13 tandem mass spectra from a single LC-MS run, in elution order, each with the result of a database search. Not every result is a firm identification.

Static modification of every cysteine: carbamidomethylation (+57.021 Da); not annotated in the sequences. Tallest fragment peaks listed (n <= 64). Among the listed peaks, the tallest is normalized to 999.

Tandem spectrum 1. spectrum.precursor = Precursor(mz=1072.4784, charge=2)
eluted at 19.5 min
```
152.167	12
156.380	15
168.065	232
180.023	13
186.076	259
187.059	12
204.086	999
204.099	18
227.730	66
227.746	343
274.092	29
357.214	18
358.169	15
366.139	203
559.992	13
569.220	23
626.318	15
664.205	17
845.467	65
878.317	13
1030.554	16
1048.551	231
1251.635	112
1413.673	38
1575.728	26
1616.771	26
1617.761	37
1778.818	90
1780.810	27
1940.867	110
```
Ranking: none found

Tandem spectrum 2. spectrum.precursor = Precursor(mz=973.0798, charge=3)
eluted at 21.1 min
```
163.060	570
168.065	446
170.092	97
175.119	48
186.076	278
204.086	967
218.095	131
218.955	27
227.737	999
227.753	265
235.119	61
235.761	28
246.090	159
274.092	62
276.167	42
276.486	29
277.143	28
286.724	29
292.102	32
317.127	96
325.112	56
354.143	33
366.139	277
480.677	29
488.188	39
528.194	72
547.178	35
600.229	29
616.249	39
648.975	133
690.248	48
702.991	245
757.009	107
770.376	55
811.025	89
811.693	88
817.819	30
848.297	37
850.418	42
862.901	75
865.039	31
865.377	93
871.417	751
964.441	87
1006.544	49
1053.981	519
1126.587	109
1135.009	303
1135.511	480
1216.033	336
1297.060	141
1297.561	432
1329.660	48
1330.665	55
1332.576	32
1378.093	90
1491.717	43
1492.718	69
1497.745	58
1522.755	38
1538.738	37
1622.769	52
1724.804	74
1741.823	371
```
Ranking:
#1 NMANGQPHSVNITR plus an N-glycan near 1378 Da; its composition is open: 0.90
Fragment ions: ox HexNAc at 204.086; Y1^2 at 871.417; Y3^2 at 1053.981; Y4^2 isotope at 1135.511; ox HexNAc-2H2O at 168.065; Y1 at 1741.823; Y5^2 at 1216.033; Y4^2 at 1135.009; ox HexNAc-H2O at 186.076; ox HexHexNAc at 366.139; Y3^3 at 702.991; b2 at 246.090; Y2^3 at 648.975; a2 at 218.095; Y4^3 at 757.009; b3 at 317.127; Y5^3 at 811.025; ox Hex2HexNAc at 528.194; int PH at 235.119; y1 at 175.119; y2 at 276.167; b5 at 488.188; b6 at 616.249; Y0 at 1538.738

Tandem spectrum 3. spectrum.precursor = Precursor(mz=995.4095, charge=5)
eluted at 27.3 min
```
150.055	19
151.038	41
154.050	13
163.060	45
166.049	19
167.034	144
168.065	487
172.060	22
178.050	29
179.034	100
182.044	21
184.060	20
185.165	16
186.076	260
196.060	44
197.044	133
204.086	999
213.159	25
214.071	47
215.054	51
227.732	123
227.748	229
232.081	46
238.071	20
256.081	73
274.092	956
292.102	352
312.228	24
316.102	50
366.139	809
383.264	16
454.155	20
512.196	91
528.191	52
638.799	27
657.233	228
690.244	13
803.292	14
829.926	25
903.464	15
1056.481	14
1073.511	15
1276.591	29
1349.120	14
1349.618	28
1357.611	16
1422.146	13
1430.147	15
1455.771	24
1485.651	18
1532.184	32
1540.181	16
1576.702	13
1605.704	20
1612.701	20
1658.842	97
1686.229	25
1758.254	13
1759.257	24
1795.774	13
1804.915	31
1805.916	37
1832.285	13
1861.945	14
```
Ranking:
#1 VLVAPPSEEANTTK plus an N-glycan near 3517 Da; its composition is open: 0.90
Fragment ions: ox HexNAc at 204.086; ox NeuAc-H2O at 274.092; ox HexHexNAc at 366.139; ox HexNAc-2H2O at 168.065; ox NeuAc at 292.102; ox HexNAc-H2O at 186.076; ox HexHexNAcNeuAc at 657.233; Y1 at 1658.842; ox Hex2HexNAc at 528.191; b2 at 213.159; Y1^2 at 829.926; Y0 at 1455.771; b3 at 312.228; a2 at 185.165; b4 at 383.264; y10 at 1073.511; Y2 at 1861.945; y10-NH3 at 1056.481

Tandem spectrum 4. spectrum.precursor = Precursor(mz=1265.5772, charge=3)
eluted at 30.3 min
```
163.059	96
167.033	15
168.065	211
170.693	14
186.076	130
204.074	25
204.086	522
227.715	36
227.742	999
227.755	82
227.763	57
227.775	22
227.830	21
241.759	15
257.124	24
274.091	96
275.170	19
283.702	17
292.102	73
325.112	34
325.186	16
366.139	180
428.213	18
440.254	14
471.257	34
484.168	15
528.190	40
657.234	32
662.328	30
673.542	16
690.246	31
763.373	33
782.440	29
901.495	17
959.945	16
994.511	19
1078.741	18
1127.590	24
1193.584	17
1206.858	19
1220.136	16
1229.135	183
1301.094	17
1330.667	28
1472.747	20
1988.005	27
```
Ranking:
#1 ITQQPLTPASQVNLTCQVQK with an N-glycan of about 1541 Da, composition not settled: 0.90
Fragment ions: ox HexNAc at 204.086; ox HexNAc-2H2O at 168.065; Y1^2 at 1229.135; ox HexHexNAc at 366.139; ox HexNAc-H2O at 186.076; ox Hex2HexNAc at 528.190; b4 at 471.257; y6 at 763.373; y5 at 662.328; b7 at 782.440; Y2^2 at 1330.667; int QQ at 257.124; Y0^2 at 1127.590; y13 at 1472.747; y2 at 275.170; b3-H2O at 325.186

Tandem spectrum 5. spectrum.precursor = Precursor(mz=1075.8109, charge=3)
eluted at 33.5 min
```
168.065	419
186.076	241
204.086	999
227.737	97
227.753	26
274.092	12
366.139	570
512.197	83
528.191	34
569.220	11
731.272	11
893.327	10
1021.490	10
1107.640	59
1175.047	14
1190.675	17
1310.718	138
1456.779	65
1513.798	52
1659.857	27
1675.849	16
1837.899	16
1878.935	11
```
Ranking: no reliable match

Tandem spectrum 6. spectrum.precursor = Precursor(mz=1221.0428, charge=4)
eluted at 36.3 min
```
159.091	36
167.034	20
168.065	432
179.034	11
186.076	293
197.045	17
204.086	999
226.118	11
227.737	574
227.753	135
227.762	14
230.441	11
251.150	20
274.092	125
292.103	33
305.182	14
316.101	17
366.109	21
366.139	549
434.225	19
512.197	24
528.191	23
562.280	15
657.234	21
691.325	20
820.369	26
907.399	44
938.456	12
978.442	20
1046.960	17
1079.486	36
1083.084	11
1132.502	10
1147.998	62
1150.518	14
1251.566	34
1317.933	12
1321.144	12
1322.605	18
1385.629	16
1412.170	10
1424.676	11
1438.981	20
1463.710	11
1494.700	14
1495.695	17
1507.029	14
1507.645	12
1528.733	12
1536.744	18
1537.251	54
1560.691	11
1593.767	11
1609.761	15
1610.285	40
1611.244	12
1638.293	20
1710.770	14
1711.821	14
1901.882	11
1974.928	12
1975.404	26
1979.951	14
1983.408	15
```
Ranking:
#1 LHPNVTLDGESLVATATATASEEQEGTK carrying about 2011 Da of N-glycan of unsettled composition, taking the precursor as the M+1 isotope peak: 0.90
Fragment ions: ox HexNAc at 204.086; ox HexHexNAc at 366.139; ox HexNAc-2H2O at 168.065; ox HexNAc-H2O at 186.076; Y1^2 isotope at 1537.251; y8 at 907.399; y10 at 1079.486; y12 at 1251.566; y7 at 820.369; ox HexHexNAcFuc at 512.197; ox Hex2HexNAc at 528.191; b2 at 251.150; y9 at 978.442; Y2^2 at 1638.293; y6 at 691.325; y4 at 434.225; Y1^2 at 1536.744; y13 at 1322.605; y15 isotope at 1495.695; y5 at 562.280; Y1+Fuc^2 at 1609.761; y20 at 1979.951; y15 at 1494.700; y11 at 1150.518; y3 at 305.182; y16 at 1593.767; y11-H2O at 1132.502

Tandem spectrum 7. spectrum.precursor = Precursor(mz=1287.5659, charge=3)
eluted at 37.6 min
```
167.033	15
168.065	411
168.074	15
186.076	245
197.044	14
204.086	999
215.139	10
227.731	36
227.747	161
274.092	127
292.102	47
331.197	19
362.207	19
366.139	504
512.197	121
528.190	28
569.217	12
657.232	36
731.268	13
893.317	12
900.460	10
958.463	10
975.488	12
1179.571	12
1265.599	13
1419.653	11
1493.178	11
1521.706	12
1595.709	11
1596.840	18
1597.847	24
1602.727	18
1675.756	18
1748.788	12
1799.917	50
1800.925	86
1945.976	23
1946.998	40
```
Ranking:
#1 TLFLFPN[+2262.8143]QTGFPSK with an M+1 precursor: 0.90
Monoisotopic mass: 3858.6491 Da
Cleavages seen: 4 of 13
Stretches of unproven order: T1-L2, L4-F5, P6-F11, P12-K14
Fragment ions: ox HexNAc at 204.086; ox HexHexNAc at 366.139; ox HexNAc-2H2O at 168.065; ox HexNAc-H2O at 186.076; ox NeuAc-H2O at 274.092; ox HexHexNAcFuc at 512.197; Y1 isotope at 1800.925; Y1 at 1799.917; ox NeuAc at 292.102; ox HexHexNAcNeuAc at 657.232; ox Hex2HexNAc at 528.190; Y0 isotope at 1597.847; Y1+Fuc at 1945.976; b3 at 362.207; y3 at 331.197; Y0 at 1596.840; y9 at 975.488; y9-NH3 at 958.463; b2 at 215.139; Y1^2 at 900.460

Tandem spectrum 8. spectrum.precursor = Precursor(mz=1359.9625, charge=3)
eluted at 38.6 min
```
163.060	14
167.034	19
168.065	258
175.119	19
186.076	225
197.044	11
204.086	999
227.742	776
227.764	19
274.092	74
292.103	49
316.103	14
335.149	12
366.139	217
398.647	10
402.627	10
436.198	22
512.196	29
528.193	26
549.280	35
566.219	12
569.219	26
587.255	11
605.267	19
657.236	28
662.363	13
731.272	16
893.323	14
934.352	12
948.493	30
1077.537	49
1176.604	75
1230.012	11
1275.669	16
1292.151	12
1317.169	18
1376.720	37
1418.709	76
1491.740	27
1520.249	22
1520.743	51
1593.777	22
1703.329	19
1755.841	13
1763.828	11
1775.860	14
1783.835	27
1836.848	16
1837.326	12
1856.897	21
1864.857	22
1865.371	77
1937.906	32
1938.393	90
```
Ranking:
#1 GSQGQFPLTQNVTVVEGGTAILTCR plus an N-glycan near 1445 Da; its composition is open: 0.90
Fragment ions: ox HexNAc at 204.086; ox HexNAc-2H2O at 168.065; ox HexNAc-H2O at 186.076; ox HexHexNAc at 366.139; Y1^2 at 1418.709; y11 at 1176.604; Y2^2 isotope at 1520.743; y10 at 1077.537; y13 at 1376.720; y4 at 549.280; y9 at 948.493; ox HexHexNAcFuc at 512.196; Y1+Fuc^2 at 1491.740; ox Hex2HexNAc at 528.193; y3 at 436.198; Y2^2 at 1520.249; y1 at 175.119; b6 at 605.267; Y0^2 at 1317.169; y12 at 1275.669; y5 at 662.363; y2 at 335.149; b6-H2O at 587.255

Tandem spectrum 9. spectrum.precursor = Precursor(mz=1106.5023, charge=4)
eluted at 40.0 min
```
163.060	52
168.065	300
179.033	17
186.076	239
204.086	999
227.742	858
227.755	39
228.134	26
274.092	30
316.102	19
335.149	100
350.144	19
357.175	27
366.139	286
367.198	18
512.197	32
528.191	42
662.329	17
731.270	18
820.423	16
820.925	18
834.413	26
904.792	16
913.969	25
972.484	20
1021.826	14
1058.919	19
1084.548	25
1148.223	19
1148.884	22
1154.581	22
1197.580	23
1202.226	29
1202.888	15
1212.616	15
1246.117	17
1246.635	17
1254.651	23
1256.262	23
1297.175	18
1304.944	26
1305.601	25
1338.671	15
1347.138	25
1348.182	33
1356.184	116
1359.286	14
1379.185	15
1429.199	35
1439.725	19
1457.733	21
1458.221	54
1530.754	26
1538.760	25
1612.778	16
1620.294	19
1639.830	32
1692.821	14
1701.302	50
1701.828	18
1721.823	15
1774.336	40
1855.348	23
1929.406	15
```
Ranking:
#1 VQEVLNGTEVNLQHLTALVDCR with an N-glycan of about 1915 Da, composition not settled: 0.90
Fragment ions: ox HexNAc at 204.086; ox HexNAc-2H2O at 168.065; ox HexHexNAc at 366.139; ox HexNAc-H2O at 186.076; Y1^2 at 1356.184; y2 at 335.149; ox Hex2HexNAc at 528.191; ox HexHexNAcFuc at 512.197; b3 at 357.175; b2 at 228.134; Y2+Fuc^2 at 1530.754; y7 at 834.413; y9 at 1084.548; Y3^2 at 1538.760; Y0^2 at 1254.651; Y2^2 at 1457.733; y5 at 662.329; y10 at 1212.616

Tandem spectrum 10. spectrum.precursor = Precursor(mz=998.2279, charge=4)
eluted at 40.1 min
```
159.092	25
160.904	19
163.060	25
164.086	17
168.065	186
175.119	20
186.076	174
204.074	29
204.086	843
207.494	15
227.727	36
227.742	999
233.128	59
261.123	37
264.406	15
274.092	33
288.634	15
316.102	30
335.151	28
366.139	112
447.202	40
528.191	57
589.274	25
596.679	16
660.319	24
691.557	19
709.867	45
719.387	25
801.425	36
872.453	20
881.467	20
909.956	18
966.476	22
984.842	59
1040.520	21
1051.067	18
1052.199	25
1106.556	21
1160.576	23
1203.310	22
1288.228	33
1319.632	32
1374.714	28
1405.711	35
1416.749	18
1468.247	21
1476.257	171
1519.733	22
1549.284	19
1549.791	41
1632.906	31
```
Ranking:
#1 AAPYWIVAPHNLVLSPGEN[+1241.4545]GTLICR: 0.90
Monoisotopic mass: 3988.8762 Da
Cleavages seen: 7 of 24
Stretches of unproven order: A1-W5, I6-V7, P9-S15, P16-N19, G20-I23
Fragment ions: ox HexNAc at 204.086; ox HexNAc-2H2O at 168.065; ox HexNAc-H2O at 186.076; Y1^2 at 1476.257; ox HexHexNAc at 366.139; int PY-CO at 233.128; ox Hex2HexNAc at 528.191; Y1+Fuc^2 isotope at 1549.791; int PYW at 447.202; int PY at 261.123; b7 at 801.425; b15 at 1632.906; y2 at 335.151; Y0^2 at 1374.714; W immonium at 159.092; y6 at 719.387; b5 at 589.274; Y2^3 at 1052.199; y16-H2O^2 at 881.467; b8 at 872.453; y1 at 175.119; Y1+Fuc^2 at 1549.284

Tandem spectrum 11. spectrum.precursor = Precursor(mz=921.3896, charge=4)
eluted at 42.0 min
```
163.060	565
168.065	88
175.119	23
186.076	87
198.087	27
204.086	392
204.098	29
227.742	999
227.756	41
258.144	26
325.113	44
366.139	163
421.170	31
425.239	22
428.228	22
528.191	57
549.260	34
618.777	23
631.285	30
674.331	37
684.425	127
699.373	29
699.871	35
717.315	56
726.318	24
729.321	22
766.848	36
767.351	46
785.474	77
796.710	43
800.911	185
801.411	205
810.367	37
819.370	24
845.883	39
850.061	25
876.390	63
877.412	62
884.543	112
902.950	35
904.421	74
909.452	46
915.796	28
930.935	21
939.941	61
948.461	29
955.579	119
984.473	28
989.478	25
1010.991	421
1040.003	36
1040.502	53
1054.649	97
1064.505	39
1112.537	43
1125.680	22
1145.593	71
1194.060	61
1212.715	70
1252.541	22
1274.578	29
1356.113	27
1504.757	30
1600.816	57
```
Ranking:
#1 SAFDPPNFPICLLGN[+1864.6342]R: 0.90
Monoisotopic mass: 3681.5272 Da
Cleavages seen: 4 of 15
Stretches of unproven order: S1-D4, P5-N7, P9-N15
Fragment ions: Y1^2 at 1010.991; ox HexNAc at 204.086; ox HexHexNAc at 366.139; ox HexNAc-2H2O at 168.065; ox HexNAc-H2O at 186.076; b8 at 876.390; ox Hex2HexNAc at 528.191; Y0^2 at 909.452; Y2^2 at 1112.537; Y1^3 at 674.331; y12^2 isotope at 699.871; b4 at 421.170; y12^2 at 699.373; Y4^2 at 1274.578; Y4^3 at 850.061; y1 at 175.119; b7 at 729.321

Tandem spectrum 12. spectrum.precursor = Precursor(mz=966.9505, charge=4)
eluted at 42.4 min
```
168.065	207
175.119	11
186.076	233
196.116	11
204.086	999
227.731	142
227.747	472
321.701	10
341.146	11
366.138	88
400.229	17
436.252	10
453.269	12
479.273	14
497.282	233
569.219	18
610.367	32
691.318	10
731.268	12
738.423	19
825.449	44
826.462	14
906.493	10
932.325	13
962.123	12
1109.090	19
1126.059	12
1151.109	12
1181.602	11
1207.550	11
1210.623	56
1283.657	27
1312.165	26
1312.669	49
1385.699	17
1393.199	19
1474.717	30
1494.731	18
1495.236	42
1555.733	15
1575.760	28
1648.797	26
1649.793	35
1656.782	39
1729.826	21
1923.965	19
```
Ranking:
#1 IGPGEPLELLCN[+1647.6132]VSGALPPAGR: 0.90
Monoisotopic mass: 3863.7756 Da
Cleavages seen: 7 of 21
Stretches of unproven order: I1-L9, L10-V13, G15-A16, P19-G21
Fragment ions: ox HexNAc at 204.086; ox HexNAc-H2O at 186.076; y5 at 497.282; ox HexNAc-2H2O at 168.065; ox HexHexNAc at 366.138; Y1^2 at 1210.623; Y2^2 isotope at 1312.669; y9 at 825.449; y6 at 610.367; Y1+Fuc^2 at 1283.657; Y2^2 at 1312.165; Y0^2 at 1109.090; y8 at 738.423; Y3^2 at 1393.199; y4 at 400.229; int PLEL at 453.269; int GPGE at 341.146; y1 at 175.119; b9 at 906.493

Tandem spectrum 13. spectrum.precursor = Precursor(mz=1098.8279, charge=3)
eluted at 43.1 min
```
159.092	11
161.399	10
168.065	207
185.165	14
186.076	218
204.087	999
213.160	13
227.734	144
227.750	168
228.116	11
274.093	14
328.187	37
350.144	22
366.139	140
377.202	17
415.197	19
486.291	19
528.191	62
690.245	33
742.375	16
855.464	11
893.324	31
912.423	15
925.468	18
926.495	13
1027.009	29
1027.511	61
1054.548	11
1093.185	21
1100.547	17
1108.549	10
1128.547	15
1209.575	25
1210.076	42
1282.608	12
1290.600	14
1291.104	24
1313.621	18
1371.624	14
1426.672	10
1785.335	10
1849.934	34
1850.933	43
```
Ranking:
#1 VIDLWDLAQSANFTEK with an N-glycan of about 1445 Da, composition not settled: 0.90
Fragment ions: ox HexNAc at 204.087; ox HexNAc-H2O at 186.076; ox HexNAc-2H2O at 168.065; ox HexHexNAc at 366.139; ox Hex2HexNAc at 528.191; Y1^2 isotope at 1027.511; Y0 isotope at 1850.933; Y3^2 isotope at 1210.076; b3 at 328.187; Y0 at 1849.934; Y1^2 at 1027.009; Y3^2 at 1209.575; Y4^2 isotope at 1291.104; int DLW at 415.197; Y0^2 at 925.468; y3 at 377.202; b6 at 742.375; Y2^2 at 1128.547; Y5^2 at 1371.624; Y4^2 at 1290.600; a2 at 185.165; b2 at 213.160; b8 at 926.495; b9 at 1054.548; W immonium at 159.092; b7 at 855.464; y10 at 1108.549

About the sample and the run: The proteins underwent trypsin digestion. MS2 fragmentation method: HCD.